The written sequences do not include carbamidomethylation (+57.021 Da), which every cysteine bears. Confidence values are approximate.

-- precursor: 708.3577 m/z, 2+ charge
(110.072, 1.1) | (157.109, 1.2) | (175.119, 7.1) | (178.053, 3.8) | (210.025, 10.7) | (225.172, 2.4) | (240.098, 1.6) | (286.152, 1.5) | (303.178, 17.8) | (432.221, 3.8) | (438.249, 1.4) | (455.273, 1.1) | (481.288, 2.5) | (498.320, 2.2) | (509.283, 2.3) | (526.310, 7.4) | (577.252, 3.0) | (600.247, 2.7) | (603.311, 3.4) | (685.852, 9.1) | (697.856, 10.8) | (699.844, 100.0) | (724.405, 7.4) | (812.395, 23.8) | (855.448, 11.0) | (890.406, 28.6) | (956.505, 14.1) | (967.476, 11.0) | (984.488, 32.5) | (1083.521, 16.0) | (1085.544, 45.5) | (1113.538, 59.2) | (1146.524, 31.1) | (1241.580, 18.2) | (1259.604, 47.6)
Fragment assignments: y1 +R (175.12), y2 +Q (303.18), y3 +E (432.22), y7 (890.41), y10 +ANA (1146.52), y11 +L (1259.60), b4 (455.27), b5 +A (526.31), b7 +PT (724.41), b8 +M (855.45), b9 +E (984.49), b10 +E (1113.54), y1-H2O (157.11), y2-NH3 (286.15), b4-NH3 (438.25), b5-NH3 (509.28), b9-NH3 (967.48), a9 (956.51), a10 (1085.54), precursor-NH3^2+ (699.84)
Best candidate: RLANAPTMEEQR - almost certain
Mods: none
Calculated monoisotopic mass: 1414.6987 Da
Error: +1.5 ppm
Share of listed intensity explained: 80%
Backbone bonds with an ion: 9 of 11
Protein: Betaine lipid synthase (BTA1, Q6DN05)
Organism: Chlamydomonas reinhardtii
Precursor neutral mass: 1414.701 Da
Order not fixed by the main ion series: A3-N4, P6-T7

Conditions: organism=Chlamydomonas reinhardtii. Sample conditions: material: isolated lipid droplets; treatment: nitrogen starvation; genotype: abhd1-1 knockout. Proteolysis was carried out with trypsin. What were the spectra measured on? Q Exactive HF.